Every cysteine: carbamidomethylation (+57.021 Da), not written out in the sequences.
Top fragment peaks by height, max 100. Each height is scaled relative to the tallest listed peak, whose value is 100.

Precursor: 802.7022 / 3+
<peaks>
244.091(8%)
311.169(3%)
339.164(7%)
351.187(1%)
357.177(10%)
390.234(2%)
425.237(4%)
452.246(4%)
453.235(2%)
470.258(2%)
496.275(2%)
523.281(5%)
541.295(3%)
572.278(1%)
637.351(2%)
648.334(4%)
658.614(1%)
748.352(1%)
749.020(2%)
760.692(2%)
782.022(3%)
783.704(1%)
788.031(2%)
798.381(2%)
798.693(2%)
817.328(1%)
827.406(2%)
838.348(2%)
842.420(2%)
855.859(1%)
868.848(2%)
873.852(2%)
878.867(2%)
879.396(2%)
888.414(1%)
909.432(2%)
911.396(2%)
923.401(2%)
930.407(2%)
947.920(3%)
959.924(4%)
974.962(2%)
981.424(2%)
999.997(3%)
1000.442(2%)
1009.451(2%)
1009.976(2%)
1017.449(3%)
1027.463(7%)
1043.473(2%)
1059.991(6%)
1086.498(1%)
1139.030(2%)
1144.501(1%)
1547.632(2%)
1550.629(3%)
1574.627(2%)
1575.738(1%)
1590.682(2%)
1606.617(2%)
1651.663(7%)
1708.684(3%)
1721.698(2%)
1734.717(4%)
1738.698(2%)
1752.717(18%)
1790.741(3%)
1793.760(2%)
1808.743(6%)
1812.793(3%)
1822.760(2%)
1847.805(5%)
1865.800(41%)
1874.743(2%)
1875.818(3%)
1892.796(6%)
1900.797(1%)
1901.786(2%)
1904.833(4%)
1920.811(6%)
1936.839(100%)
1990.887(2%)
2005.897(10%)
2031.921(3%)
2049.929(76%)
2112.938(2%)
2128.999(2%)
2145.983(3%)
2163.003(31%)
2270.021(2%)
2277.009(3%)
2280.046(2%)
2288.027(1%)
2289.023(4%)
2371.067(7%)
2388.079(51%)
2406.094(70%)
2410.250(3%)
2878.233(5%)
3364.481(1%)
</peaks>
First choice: ENLLALTTTYYNEGHCVLEK, carrying a calcium ion in place of two protons (+37.947 Da) at an undetermined site
ID confidence: 90%
Taxon: Mus musculus
Labelled peaks: 244.091 -> b2, 339.164 -> b3-H2O, 357.177 -> b3, 452.246 -> b4-H2O, 453.235 -> b4-NH3, 470.258 -> b4, 523.281 -> b5-H2O, 541.295 -> b5, 637.351 -> b6-NH3, 648.334 -> y5, 817.328 -> y13-H2O^2, 842.420 -> y7, 959.924 -> y16-H2O^2, 1000.442 -> b17-H2O^2, 1009.451 -> b17^2, 1139.030 -> y19^2, 1547.632 -> b13-NH3, 1550.629 -> y12, 1651.663 -> y13, 1734.717 -> y14-H2O, 1752.717 -> y14, 1847.805 -> y15-H2O, 1865.800 -> y15, 1900.797 -> b16-H2O, 1901.786 -> b16-NH3, 1936.839 -> y16, 2031.921 -> y17-H2O, 2049.929 -> y17, 2112.938 -> b18-H2O, 2145.983 -> y18-NH3, 2163.003 -> y18, 2277.009 -> y19, 2406.094 -> p

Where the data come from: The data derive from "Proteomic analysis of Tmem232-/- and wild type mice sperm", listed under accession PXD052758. Source organism: Mus musculus. The proteins underwent trypsin digestion. Measured on timsTOF Pro. Peaks come from MaxQuant's processed lists, in which most multiply charged fragments are given as 1+.